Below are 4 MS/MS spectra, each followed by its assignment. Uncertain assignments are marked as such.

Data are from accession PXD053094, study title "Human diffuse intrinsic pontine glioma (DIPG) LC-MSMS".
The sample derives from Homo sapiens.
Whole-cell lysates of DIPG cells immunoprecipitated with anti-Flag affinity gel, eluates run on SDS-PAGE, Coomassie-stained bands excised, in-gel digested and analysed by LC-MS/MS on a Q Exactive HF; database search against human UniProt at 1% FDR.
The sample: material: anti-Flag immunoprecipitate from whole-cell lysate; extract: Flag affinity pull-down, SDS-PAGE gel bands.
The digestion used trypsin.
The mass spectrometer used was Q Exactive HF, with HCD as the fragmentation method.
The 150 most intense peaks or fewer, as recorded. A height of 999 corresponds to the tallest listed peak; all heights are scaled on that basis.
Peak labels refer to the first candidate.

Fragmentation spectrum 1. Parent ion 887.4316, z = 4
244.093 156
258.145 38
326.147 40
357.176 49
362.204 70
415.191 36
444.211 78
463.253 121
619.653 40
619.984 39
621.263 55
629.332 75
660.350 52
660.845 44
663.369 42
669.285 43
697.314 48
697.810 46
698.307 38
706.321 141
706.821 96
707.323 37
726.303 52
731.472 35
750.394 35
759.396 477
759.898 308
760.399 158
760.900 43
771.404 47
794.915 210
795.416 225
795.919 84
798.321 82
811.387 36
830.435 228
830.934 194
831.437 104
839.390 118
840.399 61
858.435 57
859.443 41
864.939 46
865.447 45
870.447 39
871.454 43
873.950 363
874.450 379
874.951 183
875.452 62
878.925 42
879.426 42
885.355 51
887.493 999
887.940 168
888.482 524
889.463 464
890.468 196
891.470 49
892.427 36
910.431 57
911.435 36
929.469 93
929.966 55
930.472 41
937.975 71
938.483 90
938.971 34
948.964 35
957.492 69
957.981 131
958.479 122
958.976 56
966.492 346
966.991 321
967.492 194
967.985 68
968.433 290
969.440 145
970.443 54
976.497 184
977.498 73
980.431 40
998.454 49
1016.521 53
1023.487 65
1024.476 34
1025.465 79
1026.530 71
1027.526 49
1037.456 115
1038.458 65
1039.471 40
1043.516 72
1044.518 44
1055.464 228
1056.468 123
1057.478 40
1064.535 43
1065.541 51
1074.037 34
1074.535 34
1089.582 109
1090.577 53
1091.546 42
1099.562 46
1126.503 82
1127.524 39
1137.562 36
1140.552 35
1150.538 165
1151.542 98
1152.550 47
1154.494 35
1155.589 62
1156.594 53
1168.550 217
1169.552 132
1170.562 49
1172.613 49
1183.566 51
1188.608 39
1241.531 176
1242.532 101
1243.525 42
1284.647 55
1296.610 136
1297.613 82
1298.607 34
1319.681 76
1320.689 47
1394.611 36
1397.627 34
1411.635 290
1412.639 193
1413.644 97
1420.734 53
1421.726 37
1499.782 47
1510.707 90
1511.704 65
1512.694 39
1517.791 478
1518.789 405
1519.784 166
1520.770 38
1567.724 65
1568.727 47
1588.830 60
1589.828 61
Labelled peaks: no assignments
Proposed sequence: not identified

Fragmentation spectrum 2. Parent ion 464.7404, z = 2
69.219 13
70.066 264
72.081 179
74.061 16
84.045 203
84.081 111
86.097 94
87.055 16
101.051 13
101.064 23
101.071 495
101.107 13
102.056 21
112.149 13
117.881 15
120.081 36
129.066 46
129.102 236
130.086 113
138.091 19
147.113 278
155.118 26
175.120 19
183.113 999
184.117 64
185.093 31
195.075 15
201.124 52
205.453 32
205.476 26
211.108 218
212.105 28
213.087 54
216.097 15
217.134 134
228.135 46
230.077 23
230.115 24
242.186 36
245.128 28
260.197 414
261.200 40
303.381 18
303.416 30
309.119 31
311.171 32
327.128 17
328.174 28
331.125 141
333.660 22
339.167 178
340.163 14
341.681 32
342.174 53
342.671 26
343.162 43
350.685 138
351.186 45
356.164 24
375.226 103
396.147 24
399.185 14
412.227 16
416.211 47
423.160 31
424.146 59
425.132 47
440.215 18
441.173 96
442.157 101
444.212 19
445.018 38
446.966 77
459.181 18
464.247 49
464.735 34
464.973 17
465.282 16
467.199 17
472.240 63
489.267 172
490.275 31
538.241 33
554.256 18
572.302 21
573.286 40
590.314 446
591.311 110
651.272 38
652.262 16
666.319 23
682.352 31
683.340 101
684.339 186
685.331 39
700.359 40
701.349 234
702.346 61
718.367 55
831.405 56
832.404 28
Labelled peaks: 147.113 y1 | 260.197 y2 | 375.226 y3 | 489.267 y4 | 590.314 y5 | 718.367 y6 | 211.108 b2 | 339.167 b3 | 440.215 b4 | 554.256 b5 | 129.102 y1-18 | 130.086 y1-17 | 242.186 y2-18 | 472.240 y4-17 | 572.302 y5-18 | 573.286 y5-17 | 700.359 y6-18 | 701.349 y6-17 | 350.685 y6-18^2+ | 651.272 b6-18 | 652.262 b6-17 | 84.045 a1 | 183.113 a2 | 311.171 a3 | 212.105 int QT-18 | 216.097 int TN | 228.135 int VQ | 230.077 int ND | 230.115 int QT | 331.125 int TND | 343.162 int NDL | 444.212 int TNDL | 459.181 int QTND | 72.081 V immonium | 74.061 T immonium | 84.081 K-17 immonium | 86.097 L/I immonium | 87.055 N immonium | 101.071 Q immonium | 101.107 K immonium | 102.056 E immonium | 184.117 a2 M+1 | 261.200 y2 M+1 | 351.186 y6-18^2+ M+1 | 490.275 y4 M+1 | 702.346 y6-17 M+1
Proposed sequence: [Glu->pyro-Glu]-EVQTNDLK (0.75)

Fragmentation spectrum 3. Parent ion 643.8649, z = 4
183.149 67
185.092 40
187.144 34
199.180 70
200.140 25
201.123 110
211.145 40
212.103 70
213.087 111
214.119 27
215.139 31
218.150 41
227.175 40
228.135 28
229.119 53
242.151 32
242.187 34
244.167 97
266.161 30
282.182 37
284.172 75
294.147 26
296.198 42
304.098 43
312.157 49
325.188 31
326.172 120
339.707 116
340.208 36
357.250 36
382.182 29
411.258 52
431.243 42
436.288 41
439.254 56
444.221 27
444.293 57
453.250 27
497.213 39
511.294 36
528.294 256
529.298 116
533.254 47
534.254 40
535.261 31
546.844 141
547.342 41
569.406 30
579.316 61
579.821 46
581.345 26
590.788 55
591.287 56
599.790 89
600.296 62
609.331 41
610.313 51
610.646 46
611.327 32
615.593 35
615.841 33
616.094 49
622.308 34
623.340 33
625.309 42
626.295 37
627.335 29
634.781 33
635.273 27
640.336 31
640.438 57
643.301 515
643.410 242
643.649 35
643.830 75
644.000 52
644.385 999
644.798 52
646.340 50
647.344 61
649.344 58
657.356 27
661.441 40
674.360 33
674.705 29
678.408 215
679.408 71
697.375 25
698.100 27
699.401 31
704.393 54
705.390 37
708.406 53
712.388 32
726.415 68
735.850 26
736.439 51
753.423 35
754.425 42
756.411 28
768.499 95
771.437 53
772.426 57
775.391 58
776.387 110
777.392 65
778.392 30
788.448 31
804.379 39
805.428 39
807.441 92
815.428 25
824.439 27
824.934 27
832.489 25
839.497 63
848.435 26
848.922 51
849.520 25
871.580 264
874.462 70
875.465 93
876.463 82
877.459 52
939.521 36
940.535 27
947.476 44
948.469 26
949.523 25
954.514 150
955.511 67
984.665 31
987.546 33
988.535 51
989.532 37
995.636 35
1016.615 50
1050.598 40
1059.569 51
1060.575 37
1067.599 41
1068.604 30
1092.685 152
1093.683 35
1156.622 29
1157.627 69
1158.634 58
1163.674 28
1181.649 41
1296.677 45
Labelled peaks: 444.293 y4 | 581.345 y5 | 678.408 y6 | 339.707 y6^2+ | 807.441 y7 | 954.514 y8 | 1067.599 y9 | 1181.649 y10 | 1296.677 y11 | 824.439 y14^2+ | 674.360 y17^3+ | 615.593 y21^4+ | 211.145 b2 | 326.172 b3 | 439.254 b4 | 1163.674 b10 | 753.423 b13^2+ | 640.336 y11-17^2+ | 815.428 y14-18^2+ | 939.521 b16-17^2+ | 987.546 b17-18^2+ | 183.149 a2 | 411.258 a4 | 340.208 y6^2+ M+1 | 615.841 y21^4+ M+1 | 616.094 y21^4+ M+2 | 679.408 y6 M+1 | 824.934 y14^2+ M+1 | 955.511 y8 M+1 | 1068.604 y9 M+1
Proposed sequence: LPDLIIFLHTLN[Deamidated]NIFEPHVAVR (0.65); LPDLIIFLHTLNN[Deamidated]IFEPHVAVR (0.30)
The site of the modification is ambiguous.

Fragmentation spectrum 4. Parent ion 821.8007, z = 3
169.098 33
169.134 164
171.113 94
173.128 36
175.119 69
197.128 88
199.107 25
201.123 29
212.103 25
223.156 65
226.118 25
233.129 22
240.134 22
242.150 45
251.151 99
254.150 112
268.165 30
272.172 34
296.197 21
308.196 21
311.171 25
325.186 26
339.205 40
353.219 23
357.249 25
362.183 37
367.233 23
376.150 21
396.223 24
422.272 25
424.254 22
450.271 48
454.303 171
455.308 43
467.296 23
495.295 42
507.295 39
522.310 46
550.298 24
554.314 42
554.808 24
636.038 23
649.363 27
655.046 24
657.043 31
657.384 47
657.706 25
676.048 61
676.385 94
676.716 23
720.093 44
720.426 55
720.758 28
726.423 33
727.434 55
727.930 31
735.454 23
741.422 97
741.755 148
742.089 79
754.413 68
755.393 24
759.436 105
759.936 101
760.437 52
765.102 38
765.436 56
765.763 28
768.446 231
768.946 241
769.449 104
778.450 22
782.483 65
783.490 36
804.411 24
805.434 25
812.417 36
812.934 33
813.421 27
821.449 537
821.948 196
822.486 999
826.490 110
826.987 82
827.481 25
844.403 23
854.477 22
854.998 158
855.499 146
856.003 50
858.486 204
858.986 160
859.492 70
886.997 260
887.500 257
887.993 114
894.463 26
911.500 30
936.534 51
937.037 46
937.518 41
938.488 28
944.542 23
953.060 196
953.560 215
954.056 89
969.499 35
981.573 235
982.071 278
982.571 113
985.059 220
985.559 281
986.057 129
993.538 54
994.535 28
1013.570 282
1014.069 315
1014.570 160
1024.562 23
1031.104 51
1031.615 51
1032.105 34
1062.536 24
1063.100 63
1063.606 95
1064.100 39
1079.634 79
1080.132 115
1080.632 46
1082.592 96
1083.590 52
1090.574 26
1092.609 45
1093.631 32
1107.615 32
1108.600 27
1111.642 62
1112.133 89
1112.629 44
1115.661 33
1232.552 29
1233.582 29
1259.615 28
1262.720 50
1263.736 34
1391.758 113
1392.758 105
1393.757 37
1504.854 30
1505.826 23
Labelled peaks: 175.119 y1 | 272.172 y2 | 735.454 y6 | 1107.615 y10 | 554.314 y10^2+ | 759.436 y14^2+ | 858.486 y16^2+ | 886.997 y17^2+ | 936.534 y18^2+ | 985.059 y19^2+ | 1013.570 y20^2+ | 1063.100 y21^2+ | 1111.642 y22^2+ | 741.422 y22^3+ | 765.102 y23^3+ | 171.113 b2 | 242.150 b3 | 339.205 b4 | 495.295 b6 | 522.310 y4-17 | 993.538 y9-17 | 1090.574 y10-17 | 727.434 y14-64^2+ | 826.490 y16-64^2+ | 854.998 y17-64^2+ | 953.060 y19-64^2+ | 981.573 y20-64^2+ | 1031.104 y21-64^2+ | 1079.634 y22-64^2+ | 467.296 a6 | 226.118 int GAP | 240.134 int AAP | 254.150 int PVG | 268.165 int APV | 311.171 int GPVG | 325.186 int APVG | 353.219 int VGPV | 450.271 int PVGPV | 507.295 int PVGPVG | 727.930 y14-64^2+ M+1 | 741.755 y22^3+ M+1 | 742.089 y22^3+ M+2 | 759.936 y14^2+ M+1 | 760.437 y14^2+ M+2 | 765.436 y23^3+ M+1 | 826.987 y16-64^2+ M+1 | 855.499 y17-64^2+ M+1 | 856.003 y17-64^2+ M+2 | 858.986 y16^2+ M+1 | 859.492 y16^2+ M+2 | 887.500 y17^2+ M+1 | 887.993 y17^2+ M+2 | 937.037 y18^2+ M+1 | 953.560 y19-64^2+ M+1 | 954.056 y19-64^2+ M+2 | 982.071 y20-64^2+ M+1 | 982.571 y20-64^2+ M+2 | 985.559 y19^2+ M+1 | 986.057 y19^2+ M+2 | 994.535 y9-17 M+1 | 1014.069 y20^2+ M+1 | 1014.570 y20^2+ M+2 | 1031.615 y21-64^2+ M+1 | 1063.606 y21^2+ M+1 | 1064.100 y21^2+ M+2 | 1080.132 y22-64^2+ M+1 | 1080.632 y22-64^2+ M+2
Proposed sequence: VAAPVGPVGPTPTVLPM[Oxidation]GAPVPR[Methyl]PR (0.80)